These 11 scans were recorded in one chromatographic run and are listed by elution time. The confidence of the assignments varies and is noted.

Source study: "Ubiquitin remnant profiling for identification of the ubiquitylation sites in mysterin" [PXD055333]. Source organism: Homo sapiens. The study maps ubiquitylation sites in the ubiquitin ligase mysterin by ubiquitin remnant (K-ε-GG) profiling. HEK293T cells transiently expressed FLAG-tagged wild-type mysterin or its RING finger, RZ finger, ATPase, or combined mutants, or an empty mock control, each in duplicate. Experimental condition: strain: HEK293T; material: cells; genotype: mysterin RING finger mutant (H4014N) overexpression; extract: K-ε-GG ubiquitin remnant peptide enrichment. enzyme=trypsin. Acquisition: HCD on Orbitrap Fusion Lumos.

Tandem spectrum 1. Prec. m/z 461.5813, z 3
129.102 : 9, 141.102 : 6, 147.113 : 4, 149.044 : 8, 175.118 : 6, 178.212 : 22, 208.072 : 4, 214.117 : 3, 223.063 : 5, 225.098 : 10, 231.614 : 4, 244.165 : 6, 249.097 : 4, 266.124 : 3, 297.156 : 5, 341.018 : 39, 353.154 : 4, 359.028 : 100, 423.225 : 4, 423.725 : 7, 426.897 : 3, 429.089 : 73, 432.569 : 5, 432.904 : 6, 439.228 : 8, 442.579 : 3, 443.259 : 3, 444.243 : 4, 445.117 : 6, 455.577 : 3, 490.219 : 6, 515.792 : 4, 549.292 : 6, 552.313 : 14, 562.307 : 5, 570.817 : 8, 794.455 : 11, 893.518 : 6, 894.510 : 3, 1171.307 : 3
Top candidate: SHQHVK(+114.04)ITYR - confident, 99%
Mods: a diglycine remnant of ubiquitin on K6 | Formula: C60H95N21O17 | Calculated mass: 1381.7215 Da
Fragment annotation: 552.313 is y4 | 794.455 is y5 | 225.098 is b2 | 570.817 is y8-H2O^2+ | 439.228 is y3 | 175.118 is y1 | 490.219 is b4 | 432.904 is y9^3+ isotope | 893.518 is y6 | 432.569 is y9^3+ | 353.154 is b3 | 515.792 is y7^2+ | 455.577 is prec-H2O^3+

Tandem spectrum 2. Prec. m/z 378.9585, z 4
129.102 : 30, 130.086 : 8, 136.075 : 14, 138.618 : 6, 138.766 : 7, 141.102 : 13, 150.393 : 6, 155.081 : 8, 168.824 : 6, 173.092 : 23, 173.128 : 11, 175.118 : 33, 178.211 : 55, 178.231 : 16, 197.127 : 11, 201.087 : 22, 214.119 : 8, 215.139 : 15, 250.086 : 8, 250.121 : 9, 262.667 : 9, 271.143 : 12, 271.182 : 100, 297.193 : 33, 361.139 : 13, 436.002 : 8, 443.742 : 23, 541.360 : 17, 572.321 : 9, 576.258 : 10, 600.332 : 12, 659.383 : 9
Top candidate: AELAK(+114.04)ETDPLRR - fairly confident, 90%
Mods: a diglycine remnant of ubiquitin on K5 | Formula: C63H109N21O22 | Calculated mass: 1511.8056 Da
Fragment annotation: 271.182 is y4^2+ | 175.118 is y1 | 173.092 is a2 | 443.742 is y7^2+ | 201.087 is b2 | 541.360 is y4 | 600.332 is y9^2+ | 262.667 is y4-NH3^2+

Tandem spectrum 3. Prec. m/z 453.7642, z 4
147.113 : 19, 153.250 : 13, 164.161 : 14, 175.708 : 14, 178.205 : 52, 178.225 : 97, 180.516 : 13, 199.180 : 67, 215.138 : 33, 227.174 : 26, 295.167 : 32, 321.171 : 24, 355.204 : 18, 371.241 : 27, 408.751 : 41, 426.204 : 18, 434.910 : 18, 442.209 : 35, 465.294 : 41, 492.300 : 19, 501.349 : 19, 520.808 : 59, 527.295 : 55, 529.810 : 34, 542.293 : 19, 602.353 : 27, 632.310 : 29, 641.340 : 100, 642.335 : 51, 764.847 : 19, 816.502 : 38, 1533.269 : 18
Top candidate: LRQENIELGEKLK(+114.04)K - leaning, 75%; LRQENIELGEK(+114.04)LKK - doubtful, 10%
Fragment annotation (top candidate): 641.340 is b5 | 520.808 is y8-H2O^2+ | 527.295 is b4 | 465.294 is y7^2+ | 408.751 is y6^2+ | 816.502 is y6 | 529.810 is y8^2+ | 371.241 is y5-H2O^2+ | 321.171 is b5^2+ | 147.113 is y1

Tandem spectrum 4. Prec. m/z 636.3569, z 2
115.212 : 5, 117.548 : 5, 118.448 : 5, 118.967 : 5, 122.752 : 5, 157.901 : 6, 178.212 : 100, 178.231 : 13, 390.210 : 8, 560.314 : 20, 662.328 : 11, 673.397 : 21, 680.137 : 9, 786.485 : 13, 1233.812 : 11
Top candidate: ENK(+114.04)LIGISQR - fairly confident, 90%
Mods: a diglycine remnant of ubiquitin on K3 | Formula: C53H94N18O18 | Calculated mass: 1270.6993 Da
Fragment annotation: 673.397 is y6 | 560.314 is y5 | 786.485 is y7 | 390.210 is y3

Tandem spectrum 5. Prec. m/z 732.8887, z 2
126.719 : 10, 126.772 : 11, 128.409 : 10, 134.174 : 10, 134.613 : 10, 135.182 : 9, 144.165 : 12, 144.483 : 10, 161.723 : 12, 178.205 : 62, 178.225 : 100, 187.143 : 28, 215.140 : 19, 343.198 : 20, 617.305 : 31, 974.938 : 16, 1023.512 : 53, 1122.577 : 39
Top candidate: TLQVFK(+114.04)AETGEK - tentative, 50%; TLQVFKAETGEK(+114.04) - tentative, 40%
Fragment annotation (top candidate): 1023.512 is y8 | 1122.577 is y9 | 617.305 is y10-NH3^2+ | 187.143 is a2 | 343.198 is b3 | 215.140 is b2

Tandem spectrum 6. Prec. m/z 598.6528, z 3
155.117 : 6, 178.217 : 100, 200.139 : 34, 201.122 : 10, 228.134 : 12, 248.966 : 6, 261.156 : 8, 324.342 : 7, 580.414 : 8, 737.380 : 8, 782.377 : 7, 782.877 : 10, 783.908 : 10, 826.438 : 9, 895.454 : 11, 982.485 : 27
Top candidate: NLGTIAK(+114.04)SGTSEFLNK - fairly confident, 90%
Mods: a diglycine remnant of ubiquitin on K7 | Formula: C77H128N22O27 | Calculated mass: 1792.9319 Da
Fragment annotation: 200.139 is a2 | 982.485 is y9 | 228.134 is b2 | 895.454 is y8 | 783.908 is y14^2+ | 737.380 is y6 | 261.156 is y2

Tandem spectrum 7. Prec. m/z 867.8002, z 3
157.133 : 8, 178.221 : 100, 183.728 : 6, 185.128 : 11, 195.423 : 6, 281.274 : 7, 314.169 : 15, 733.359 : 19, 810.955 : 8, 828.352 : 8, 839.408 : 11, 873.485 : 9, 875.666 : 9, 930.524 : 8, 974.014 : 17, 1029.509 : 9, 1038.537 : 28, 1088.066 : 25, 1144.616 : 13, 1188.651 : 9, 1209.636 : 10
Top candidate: AIEIVESDVK(+114.04)SQTILKPLSEC(+57.02)K - leaning, 70%; AIEIVESDVKSQTILK(+114.04)PLSEC(+57.02)K - doubtful, 20%
Fragment annotation (top candidate): 1038.537 is y17^2+ | 1088.066 is y18^2+ | 733.359 is y6 | 974.014 is y16^2+ | 314.169 is b3 | 1144.616 is y19^2+ | 839.408 is b8-H2O | 185.128 is b2 | 1188.651 is y10 | 157.133 is a2

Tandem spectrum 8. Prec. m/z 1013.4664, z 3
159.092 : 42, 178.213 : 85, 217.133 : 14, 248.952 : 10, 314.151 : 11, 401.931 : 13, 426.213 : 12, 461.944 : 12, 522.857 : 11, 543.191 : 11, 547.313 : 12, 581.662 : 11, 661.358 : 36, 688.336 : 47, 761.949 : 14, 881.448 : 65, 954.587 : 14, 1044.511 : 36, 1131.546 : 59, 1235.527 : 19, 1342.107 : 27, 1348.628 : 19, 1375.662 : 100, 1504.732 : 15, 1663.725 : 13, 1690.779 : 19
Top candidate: IGWSLDSC(+57.02)STQLGEEPFSYGYGGTGK(+114.04)K - fairly confident, 90%
Mods: carbamidomethylation on C8 and a diglycine remnant of ubiquitin on K26 | Formula: C133H196N34O46S | Calculated mass: 3037.3764 Da
Fragment annotation: 1375.662 is y12 | 881.448 is y8 | 1131.546 is y10 | 688.336 is y12^2+ | 159.092 is imm W | 661.358 is y6 | 1044.511 is y9 | 1235.527 is b11 | 1348.628 is b12 | 1690.779 is y15 | 1504.732 is y13 | 1663.725 is b15 | 547.313 is y4 | 426.213 is b4-H2O

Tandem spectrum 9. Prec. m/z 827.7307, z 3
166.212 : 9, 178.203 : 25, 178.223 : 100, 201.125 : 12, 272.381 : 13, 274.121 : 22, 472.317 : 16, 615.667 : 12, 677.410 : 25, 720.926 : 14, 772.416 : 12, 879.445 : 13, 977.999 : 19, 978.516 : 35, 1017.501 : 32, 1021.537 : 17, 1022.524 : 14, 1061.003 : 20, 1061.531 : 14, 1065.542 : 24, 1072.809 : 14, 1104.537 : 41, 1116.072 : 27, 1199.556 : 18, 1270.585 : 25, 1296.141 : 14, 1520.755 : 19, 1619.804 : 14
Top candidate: LC(+57.02)SSPVSMVHLADMLSFC(+57.02)GK(+114.04)K - fairly confident, 85%; LC(+57.02)SSPVSMVHLADMLSFC(+57.02)GKK(+114.04) - doubtful, 5%
Mods: carbamidomethylation on C2, carbamidomethylation on C18 and a diglycine remnant of ubiquitin on K20 | Formula: C105H173N29O32S4 | Calculated mass: 2480.1684 Da
Fragment annotation (top candidate): 1104.537 is y19^2+ | 1017.501 is y17^2+ | 1270.585 is y10 | 274.121 is b2 | 1061.003 is y18^2+ | 1520.755 is y12 | 1199.556 is y9 | 1619.804 is y13

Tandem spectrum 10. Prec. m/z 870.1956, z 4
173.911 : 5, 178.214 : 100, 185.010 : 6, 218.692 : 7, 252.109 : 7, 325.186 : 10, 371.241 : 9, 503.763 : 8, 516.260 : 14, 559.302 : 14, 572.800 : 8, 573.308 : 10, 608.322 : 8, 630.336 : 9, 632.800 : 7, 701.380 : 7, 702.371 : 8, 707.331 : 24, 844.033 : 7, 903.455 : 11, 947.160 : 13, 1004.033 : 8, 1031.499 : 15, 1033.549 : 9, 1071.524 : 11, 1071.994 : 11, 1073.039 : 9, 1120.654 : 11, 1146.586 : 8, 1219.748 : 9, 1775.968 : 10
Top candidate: NHPMNLPVQLAASAC(+57.02)VFNLTK(+114.04)QDLAAGMPVR - fairly confident, 90%
Mods: carbamidomethylation on C15 and a diglycine remnant of ubiquitin on K21 | Formula: C150H245N45O44S3 | Calculated mass: 3476.7479 Da
Fragment annotation: 707.331 is b6 | 1031.499 is b9 | 559.302 is y5 | 516.260 is b9^2+ | 903.455 is b8 | 325.186 is NLP internal | 630.336 is y6 | 371.241 is y3 | 608.322 is b11^2+ | 702.371 is y18^3+ | 572.800 is b10^2+ | 701.380 is y7 | 252.109 is b2

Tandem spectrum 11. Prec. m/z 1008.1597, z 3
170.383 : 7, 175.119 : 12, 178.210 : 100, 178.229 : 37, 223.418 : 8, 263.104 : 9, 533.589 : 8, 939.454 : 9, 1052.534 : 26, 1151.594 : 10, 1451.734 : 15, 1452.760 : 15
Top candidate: FDTLC(+57.02)DLYDTLTITQAVIFC(+57.02)NTK(+114.04)R - fairly confident, 90%
Mods: carbamidomethylation on C5, carbamidomethylation on C20 and a diglycine remnant of ubiquitin on K23 | Formula: C132H208N34O43S2 | Calculated mass: 3021.4576 Da
Fragment annotation: 1052.534 is y7 | 1451.734 is y11 | 175.119 is y1 | 1151.594 is y8 | 263.104 is b2 | 939.454 is y6